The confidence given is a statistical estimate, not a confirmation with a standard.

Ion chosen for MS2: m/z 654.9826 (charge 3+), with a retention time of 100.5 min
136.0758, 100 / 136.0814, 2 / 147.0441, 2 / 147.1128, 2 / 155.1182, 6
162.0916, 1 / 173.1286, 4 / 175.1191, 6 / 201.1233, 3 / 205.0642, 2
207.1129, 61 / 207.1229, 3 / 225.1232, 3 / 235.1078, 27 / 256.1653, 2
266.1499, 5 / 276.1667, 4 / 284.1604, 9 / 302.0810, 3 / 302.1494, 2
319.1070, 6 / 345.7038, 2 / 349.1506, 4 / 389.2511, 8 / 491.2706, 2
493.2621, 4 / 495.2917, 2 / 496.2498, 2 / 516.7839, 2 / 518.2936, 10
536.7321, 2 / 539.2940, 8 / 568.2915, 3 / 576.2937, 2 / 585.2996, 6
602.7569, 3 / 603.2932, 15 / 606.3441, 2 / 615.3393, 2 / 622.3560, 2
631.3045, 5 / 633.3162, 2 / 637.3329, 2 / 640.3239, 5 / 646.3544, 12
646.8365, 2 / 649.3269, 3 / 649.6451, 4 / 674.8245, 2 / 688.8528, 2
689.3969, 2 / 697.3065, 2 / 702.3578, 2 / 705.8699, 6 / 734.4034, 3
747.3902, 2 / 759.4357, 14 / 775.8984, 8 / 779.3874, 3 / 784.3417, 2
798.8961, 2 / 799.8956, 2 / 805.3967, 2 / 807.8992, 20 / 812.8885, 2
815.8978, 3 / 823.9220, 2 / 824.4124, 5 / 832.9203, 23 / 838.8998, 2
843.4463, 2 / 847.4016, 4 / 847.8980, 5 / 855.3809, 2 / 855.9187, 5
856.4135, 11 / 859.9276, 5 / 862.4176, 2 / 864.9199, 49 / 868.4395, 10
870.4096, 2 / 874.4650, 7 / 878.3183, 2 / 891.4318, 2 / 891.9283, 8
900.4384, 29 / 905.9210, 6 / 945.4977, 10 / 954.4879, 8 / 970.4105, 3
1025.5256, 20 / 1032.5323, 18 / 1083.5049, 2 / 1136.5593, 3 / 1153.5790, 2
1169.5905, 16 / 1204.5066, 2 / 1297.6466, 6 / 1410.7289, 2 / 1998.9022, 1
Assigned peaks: 175.1191 (y1 +R), 276.1667 (y2 +T), 389.2511 (y3 +L), 518.2936 (y4 +E), 646.3544 (y5 +Q), 759.4357 (y6 +I), 874.4650 (y7 +D), 945.4977 (y8 +A), 1032.5323 (y9 +S), 1169.5905 (y10 +H), 585.2996 (y10++), 1297.6466 (y11 +Q), 649.3269 (y11++), 1410.7289 (y12 +I), 705.8699 (y12++), 779.3874 (y13++ +M(+15.99)), 807.8992 (y14++ +G), 864.9199 (y15++ +N), 900.4384 (y16++ +A), 235.1078 (b2 +YA), 349.1506 (b3 +N), 1204.5066 (b11), 602.7569 (b11++), 576.2937 (y10-H2O++), 640.3239 (y11-H2O++), 747.3902 (y13-CH4SO++), 775.8984 (y14-CH4SO++), 798.8961 (y14-H2O++), 832.9203 (y15-CH4SO++), 855.9187 (y15-H2O++), 856.4135 (y15-NH3++), 868.4395 (y16-CH4SO++), 891.4318 (y16-H2O++), 891.9283 (y16-NH3++), 536.7321 (b10-NH3++), 207.1129 (a2), 205.0642 (int. GM(+15.99)), 319.1070 (int. NGM(+15.99)), 136.0758 (imm Y)
Leading candidate: YANGM(+15.99)IQHSADIQELTR (0.99)
Theoretical neutral mass: 1961.9265 Da; Error: -0.3 ppm; Explained intensity: 71%; Bonds covered: 16 of 16; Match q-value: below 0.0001; Precursor neutral mass: 1961.926 Da; Stretches of unproven order: none

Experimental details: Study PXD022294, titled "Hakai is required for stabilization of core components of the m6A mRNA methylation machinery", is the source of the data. Sample: Drosophila melanogaster. Sample conditions: strain: S2R+; material: cells; genotype: control knockdown (lacZ dsRNA). The digestion used trypsin. Which instrument and fragmentation? Q Exactive Plus and HCD.